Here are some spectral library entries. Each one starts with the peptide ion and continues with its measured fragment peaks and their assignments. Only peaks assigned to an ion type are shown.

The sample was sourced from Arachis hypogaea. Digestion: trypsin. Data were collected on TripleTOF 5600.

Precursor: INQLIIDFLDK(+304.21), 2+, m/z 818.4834
228.13 34 b2
356.19 68 b3
451.31 100 y1
469.27 43 b4
566.34 23 y2
923.52 21 y5-18
941.52 35 y5
1054.62 39 y6
1167.69 23 y7
Confidence in the match: very high, 99%